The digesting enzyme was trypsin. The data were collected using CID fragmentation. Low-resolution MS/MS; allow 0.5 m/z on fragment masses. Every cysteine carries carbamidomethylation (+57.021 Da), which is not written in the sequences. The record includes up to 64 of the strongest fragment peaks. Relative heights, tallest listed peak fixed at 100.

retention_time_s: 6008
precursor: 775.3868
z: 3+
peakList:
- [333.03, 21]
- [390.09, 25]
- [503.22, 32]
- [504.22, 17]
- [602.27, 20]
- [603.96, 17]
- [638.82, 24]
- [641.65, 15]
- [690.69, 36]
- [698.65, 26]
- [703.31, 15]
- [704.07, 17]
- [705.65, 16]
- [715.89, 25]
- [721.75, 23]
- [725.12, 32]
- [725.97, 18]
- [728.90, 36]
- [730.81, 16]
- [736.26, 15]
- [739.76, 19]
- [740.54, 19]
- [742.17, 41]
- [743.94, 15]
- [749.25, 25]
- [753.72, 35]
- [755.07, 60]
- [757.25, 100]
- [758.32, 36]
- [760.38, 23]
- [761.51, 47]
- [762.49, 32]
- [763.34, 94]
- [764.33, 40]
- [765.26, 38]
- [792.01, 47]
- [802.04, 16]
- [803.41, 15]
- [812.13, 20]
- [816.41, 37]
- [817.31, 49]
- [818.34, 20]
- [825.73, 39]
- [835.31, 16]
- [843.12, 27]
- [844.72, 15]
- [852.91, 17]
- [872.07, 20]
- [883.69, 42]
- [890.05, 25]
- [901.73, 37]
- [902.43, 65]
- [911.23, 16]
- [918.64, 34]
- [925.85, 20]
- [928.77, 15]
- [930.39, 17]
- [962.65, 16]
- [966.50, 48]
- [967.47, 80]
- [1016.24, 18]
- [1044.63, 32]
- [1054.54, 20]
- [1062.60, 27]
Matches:
1) EATWESVSMMLQLGGTVIGSAR as its M+1 isotope | fairly confident
Modifications: none | Monoisotopic mass: 2322.1348 Da | Intensity explained: 21% | Neutral mass: 2323.139 Da (M+1 peak)
Fragment ions:
967.47,b18++
817.31,y9
753.72,b13++
918.64,y18++
503.22,y5
390.09,y4
760.38,y8
333.03,y3
602.27,y6
818.34,y9 M+1
930.39,y10
911.23,b17++
703.31,y7
803.41,b7